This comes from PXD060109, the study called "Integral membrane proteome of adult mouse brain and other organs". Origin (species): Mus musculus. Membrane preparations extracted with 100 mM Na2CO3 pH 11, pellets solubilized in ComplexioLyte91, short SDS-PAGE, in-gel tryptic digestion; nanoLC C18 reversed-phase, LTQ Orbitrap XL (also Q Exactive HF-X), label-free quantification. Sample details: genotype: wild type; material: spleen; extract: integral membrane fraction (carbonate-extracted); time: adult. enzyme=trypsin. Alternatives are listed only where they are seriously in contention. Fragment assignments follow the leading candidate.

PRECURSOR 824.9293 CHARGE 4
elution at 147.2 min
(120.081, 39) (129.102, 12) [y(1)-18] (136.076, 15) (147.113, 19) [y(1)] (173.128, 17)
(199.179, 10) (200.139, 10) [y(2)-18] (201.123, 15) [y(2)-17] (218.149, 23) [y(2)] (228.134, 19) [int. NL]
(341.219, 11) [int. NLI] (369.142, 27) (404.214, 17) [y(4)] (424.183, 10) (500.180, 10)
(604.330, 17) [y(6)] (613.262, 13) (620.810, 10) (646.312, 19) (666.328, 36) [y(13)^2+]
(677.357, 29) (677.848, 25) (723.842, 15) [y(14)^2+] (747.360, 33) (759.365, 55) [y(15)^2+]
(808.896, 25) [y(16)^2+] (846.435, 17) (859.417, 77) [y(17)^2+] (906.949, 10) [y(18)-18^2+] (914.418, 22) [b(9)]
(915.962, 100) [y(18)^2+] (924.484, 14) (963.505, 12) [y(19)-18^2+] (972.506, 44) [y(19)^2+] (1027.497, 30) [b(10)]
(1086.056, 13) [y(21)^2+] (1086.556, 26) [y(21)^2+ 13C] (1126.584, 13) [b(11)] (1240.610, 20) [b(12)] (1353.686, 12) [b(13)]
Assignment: LGDQGNLSELVNLILTVADGDRDGQVSLGEAK [probable, 90%]
PTMs: none | Calculated mass: 3295.6896 Da | Backbone bonds with an ion: 15 of 31 | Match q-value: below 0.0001 | Taxon: Mus musculus | Precursor neutral mass: 3295.688 Da | Order not fixed by the main ion series: L1-E9, G20-V26, S27-L28, G29-E30